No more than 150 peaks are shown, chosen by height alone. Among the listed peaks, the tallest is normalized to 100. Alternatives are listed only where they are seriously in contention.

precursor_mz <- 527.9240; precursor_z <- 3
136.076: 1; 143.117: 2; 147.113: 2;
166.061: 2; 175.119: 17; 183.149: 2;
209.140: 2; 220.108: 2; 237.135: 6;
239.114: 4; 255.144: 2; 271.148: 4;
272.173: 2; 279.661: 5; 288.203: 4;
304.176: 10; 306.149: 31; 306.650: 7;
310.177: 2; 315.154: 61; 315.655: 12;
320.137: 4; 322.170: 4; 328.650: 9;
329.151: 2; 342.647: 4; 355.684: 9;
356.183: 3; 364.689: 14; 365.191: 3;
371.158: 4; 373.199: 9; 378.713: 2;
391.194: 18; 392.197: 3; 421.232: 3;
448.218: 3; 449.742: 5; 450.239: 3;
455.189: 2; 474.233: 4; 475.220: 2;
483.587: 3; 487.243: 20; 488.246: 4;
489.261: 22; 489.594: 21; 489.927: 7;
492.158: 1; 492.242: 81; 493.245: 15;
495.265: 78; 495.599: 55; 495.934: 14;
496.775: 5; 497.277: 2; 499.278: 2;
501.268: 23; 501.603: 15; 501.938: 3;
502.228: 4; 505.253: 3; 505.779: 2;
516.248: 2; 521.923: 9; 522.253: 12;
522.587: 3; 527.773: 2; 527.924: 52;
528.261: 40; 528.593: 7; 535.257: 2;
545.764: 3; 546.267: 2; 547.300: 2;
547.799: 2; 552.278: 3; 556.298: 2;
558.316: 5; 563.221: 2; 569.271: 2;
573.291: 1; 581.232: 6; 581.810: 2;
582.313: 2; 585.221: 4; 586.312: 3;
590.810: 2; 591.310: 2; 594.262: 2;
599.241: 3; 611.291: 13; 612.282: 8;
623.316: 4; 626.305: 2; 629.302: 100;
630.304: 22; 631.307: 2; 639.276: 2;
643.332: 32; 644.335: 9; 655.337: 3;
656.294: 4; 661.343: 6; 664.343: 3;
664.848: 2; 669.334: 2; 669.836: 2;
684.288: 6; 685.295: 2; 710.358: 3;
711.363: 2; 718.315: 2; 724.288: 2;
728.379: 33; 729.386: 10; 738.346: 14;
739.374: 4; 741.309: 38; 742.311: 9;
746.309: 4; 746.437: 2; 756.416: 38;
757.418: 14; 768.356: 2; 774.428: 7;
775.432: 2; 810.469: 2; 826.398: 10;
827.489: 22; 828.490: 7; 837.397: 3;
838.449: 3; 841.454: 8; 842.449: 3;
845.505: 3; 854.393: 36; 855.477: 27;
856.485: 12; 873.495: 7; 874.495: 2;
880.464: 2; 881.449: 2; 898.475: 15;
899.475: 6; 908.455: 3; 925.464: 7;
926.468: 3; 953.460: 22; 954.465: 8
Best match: RFS(ph)NVGLVHTSER
Match confidence: secure
PTMs: phosphorylation on S3; Calculated mass: 1580.7461 Da; Error: +2.6 ppm; Backbone bonds with an ion: 10 of 12; Protein match: SRC kinase signaling inhibitor 1 (Srcin1, Q9QWI6); Location: 77-89; Stretches of unproven order: R1-F2, S11-E12
Marked peaks:
175.119 → y1
391.194 → y3
492.242 → y4
629.302 → y5
315.154 → y5^2
364.689 → y6^2
841.454 → y7
421.232 → y7^2
898.475 → y8
449.742 → y8^2
499.278 → y9^2
556.298 → y10^2
304.176 → b2
585.221 → b4
684.288 → b5
342.647 → b5^2
741.309 → b6
371.158 → b6^2
854.393 → b7
953.460 → b8
545.764 → b9^2
474.233 → y4-18
475.220 → y4-17
611.291 → y5-18
306.149 → y5-18^2
710.358 → y6-18
355.684 → y6-18^2
880.464 → y8-18
881.449 → y8-17
664.343 → y12-98^2
373.199 → b3-98
487.243 → b4-98
586.312 → b5-98
643.332 → b6-98
724.288 → b6-17
322.170 → b6-98^2
756.416 → b7-98
378.713 → b7-98^2
855.477 → b8-98
496.775 → b9-98^2
547.300 → b10-98^2
590.810 → b11-98^2
655.337 → b12-98^2
656.294 → a5
826.398 → a7
925.464 → a8
495.265 → parent-98^3
521.923 → parent-18^3
522.253 → parent-17^3
527.924 → parent^3
209.140 → int(VH-28)
237.135 → int(VH)
239.114 → int(HT)
455.189 → int(HTSE)
306.650 → y5-18^2 isotope
315.655 → y5^2 isotope
356.183 → y6-18^2 isotope
365.191 → y6^2 isotope
392.197 → y3 isotope
488.246 → b4-98 isotope
493.245 → y4 isotope
495.599 → parent-98^3 isotope
495.934 → parent-98^3 2nd isotope
497.277 → b9-98^2 isotope
522.587 → parent-17^3 isotope
528.261 → parent^3 isotope
528.593 → parent^3 2nd isotope
546.267 → b9^2 isotope
547.799 → b10-98^2 isotope
591.310 → b11-98^2 isotope
630.304 → y5 isotope
631.307 → y5 2nd isotope
644.335 → b6-98 isotope
664.848 → y12-98^2 isotope
685.295 → b5 isotope
711.363 → y6-18 isotope
742.311 → b6 isotope
757.418 → b7-98 isotope
856.485 → b8-98 isotope
899.475 → y8 isotope
926.468 → a8 isotope
954.465 → b8 isotope

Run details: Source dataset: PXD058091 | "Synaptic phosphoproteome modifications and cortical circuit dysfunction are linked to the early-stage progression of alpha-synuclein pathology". The material is from Mus musculus. Conditions of this sample: strain: C57; material: sensorimotor cortex homogenate; treatment: monomeric alpha-synuclein (control); time: 3 months post-injection; extract: phosphopeptide enrichment (PolyMAC). The enzyme used for digestion was trypsin. For these measurements the instrument was Orbitrap Fusion Lumos and fragmentation was done by HCD.